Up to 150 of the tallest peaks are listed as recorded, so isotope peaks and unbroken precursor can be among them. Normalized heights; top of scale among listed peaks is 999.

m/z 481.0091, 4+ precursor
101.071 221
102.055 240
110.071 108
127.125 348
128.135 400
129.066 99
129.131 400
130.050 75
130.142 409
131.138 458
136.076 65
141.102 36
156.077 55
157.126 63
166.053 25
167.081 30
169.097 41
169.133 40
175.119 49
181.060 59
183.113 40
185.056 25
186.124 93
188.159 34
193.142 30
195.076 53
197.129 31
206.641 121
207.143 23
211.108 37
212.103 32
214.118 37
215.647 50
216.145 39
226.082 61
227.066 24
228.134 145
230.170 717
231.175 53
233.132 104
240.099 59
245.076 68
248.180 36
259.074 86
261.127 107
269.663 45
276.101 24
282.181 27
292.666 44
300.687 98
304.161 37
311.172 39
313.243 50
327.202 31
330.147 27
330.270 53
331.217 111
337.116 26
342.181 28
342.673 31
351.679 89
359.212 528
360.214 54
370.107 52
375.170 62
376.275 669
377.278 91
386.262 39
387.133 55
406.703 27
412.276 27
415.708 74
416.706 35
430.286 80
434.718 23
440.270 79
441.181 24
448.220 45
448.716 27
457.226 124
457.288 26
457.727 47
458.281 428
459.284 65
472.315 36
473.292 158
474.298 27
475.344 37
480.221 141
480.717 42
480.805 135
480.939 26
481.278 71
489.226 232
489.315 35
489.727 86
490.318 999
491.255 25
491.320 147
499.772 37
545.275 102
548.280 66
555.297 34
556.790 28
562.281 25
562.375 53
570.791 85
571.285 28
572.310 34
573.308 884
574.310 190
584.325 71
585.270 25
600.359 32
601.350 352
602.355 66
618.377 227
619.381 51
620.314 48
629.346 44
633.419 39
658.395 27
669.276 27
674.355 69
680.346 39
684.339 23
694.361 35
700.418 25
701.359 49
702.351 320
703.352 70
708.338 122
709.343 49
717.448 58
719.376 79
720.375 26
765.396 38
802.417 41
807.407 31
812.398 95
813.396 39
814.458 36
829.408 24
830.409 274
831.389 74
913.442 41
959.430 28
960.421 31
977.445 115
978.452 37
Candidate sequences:
1. [TMT6plex]-EVDEQM[Oxidation]LNVQNK[TMT6plex]	99%
Formula: C75[13C]8H139N19[15N]2O28S
Cleavages seen: 10 of 11
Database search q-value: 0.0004
Stretches of unproven order: L7-N8
Labelled peaks: y1 (376.275) | y2 (490.318) | y3 (618.377) | y4 (717.448) | b1 (359.212) | b2 (458.281) | b3 (573.308) | b4 (702.351) | b5 (830.409) | b6 (977.445) | y2-NH3 (473.292) | y3-NH3 (601.350) | y4-NH3 (700.418) | y5-NH3 (814.458) | b2-H2O (440.270) | b3-H2O (555.297) | b4-H2O (684.339) | b5-H2O (812.398) | b6-CH4SO (913.442) | b6-H2O (959.430) | b6-NH3 (960.421) | a1 (331.217) | a2 (430.286) | a4 (674.355) | a5 (802.417) | NV-CO internal (186.124) | NV internal (214.118) | DE-H2O internal (227.066) | LN internal (228.134) | M[Oxidation]L-CO internal (233.132) | DE internal (245.076) | M[Oxidation]L internal (261.127) | QM[Oxidation] internal (276.101) | LNV internal (327.202) | M[Oxidation]LN internal (375.170) | imm Q (101.071) | imm E (102.055) | whole tag (230.170) | reporter (127.125) | reporter (128.135) | reporter (129.131) | reporter (130.142) | reporter (131.138) | whole tag isotope (231.175) | b1 isotope (360.214) | y1 isotope (377.278) | b2 isotope (459.284) | y2-NH3 isotope (474.298) | y2 isotope (491.320) | b3 isotope (574.310) | y3-NH3 isotope (602.355) | y3 isotope (619.381) | b4 isotope (703.352) | b5-H2O isotope (813.396) | b6 isotope (978.452)

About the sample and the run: Species of origin: Gallus gallus. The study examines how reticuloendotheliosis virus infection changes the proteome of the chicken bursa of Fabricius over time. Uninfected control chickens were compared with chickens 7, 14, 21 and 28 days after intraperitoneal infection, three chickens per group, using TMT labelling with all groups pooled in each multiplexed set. Experimental condition: strain: specific-pathogen-free chicken; material: bursa of Fabricius; fraction: 5. The protein sample was treated with trypsin for digestion. Data were collected with HCD fragmentation on Q Exactive Plus.